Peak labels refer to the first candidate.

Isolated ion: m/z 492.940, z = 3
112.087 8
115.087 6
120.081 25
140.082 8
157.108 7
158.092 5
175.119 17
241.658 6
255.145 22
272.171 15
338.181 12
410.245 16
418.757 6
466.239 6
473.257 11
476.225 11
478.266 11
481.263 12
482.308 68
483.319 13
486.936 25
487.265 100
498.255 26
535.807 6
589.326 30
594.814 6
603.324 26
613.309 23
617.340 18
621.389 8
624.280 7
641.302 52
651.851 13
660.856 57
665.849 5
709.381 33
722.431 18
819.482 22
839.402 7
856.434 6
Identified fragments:
112.087 Imm-R-NH3
120.081 Imm-F
157.108 y1-H2O
158.092 y1-NH3
175.119 y1
241.658 y4^2+
255.145 y2-NH3
272.171 y2
410.245 y7-NH3^2+
418.757 y7^2+
476.225 b4-H2O
482.308 y4
486.936 precursor-H2O^3+
487.265 precursor-NH3^3+
498.255 b8^2+
535.807 y9^2+
594.814 b10-NH3^2+
603.324 b10^2+
613.309 a5
617.340 y10^2+
624.280 b5-NH3
641.302 b5
651.851 b11^2+
660.856 y11^2+
722.431 y6-NH3
819.482 y7-NH3
839.402 b7
Putative peptide: RSYSFPTRPIPR
Certainty: almost certain
Mods: none | Chemical formula: C67H105N21O17 | Calculated mass: 1475.7997 Da | Intensity explained: 79% | Bond coverage: 8 of 11 | Order taken from the database: S4-F5, P6-T7, P9-I10

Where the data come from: Species of origin: Homo sapiens. Acquired with HCD fragmentation.